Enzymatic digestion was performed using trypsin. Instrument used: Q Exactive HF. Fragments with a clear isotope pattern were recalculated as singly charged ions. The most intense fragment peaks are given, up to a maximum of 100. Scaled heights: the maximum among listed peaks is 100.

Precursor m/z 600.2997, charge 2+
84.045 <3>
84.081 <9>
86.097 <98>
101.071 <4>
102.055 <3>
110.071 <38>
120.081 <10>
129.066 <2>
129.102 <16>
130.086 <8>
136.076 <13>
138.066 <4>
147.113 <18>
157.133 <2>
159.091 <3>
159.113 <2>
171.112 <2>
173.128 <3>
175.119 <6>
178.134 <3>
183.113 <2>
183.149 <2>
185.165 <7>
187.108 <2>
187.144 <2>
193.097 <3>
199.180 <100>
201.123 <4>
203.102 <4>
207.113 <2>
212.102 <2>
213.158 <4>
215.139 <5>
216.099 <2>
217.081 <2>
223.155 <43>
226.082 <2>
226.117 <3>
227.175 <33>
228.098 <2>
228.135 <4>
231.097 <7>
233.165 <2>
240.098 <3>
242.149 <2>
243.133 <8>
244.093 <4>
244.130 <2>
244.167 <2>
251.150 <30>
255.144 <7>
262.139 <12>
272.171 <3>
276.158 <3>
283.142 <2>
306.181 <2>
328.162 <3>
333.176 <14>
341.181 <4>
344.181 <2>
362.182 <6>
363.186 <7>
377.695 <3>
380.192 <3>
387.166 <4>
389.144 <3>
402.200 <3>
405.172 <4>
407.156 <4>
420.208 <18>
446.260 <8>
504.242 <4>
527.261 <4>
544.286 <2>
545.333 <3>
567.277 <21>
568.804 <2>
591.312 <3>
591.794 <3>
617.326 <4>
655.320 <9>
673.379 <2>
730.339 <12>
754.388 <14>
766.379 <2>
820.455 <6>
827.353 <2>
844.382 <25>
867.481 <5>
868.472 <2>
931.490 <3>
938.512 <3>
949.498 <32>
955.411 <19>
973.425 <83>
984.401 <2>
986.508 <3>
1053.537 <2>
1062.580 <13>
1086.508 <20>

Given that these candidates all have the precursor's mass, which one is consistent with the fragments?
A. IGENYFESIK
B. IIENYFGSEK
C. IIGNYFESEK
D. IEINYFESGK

B, IIENYFGSEK. Ion types: b and y; matched: 3 for A, 10 for B, 6 for C and 7 for D.

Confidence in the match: very strong
Assigned peaks: immonium E-18 (84.045), immonium K-17 (84.081), immonium L/I (86.097), immonium E (102.055), immonium F (120.081), y(1)-18 (129.102), y(1)-17 (130.086), immonium Y (136.076), y(1) (147.113), a(2) (199.180), IE-28 internal (215.139), EN-28 internal (216.099), SE internal (217.081), EN-18 internal (226.082), b(2) (227.175), IE internal (243.133), EN internal (244.093), y(2) (276.158), y(3) (363.186), ENY-18 internal (389.144), y(4)-18 (402.200), ENY internal (407.156), y(4) (420.208), y(5) (567.277), y(6) (730.339), y(7)-17 (827.353), y(7) (844.382), y(8)-18 (955.411), y(8) (973.425), y(9) (1086.508)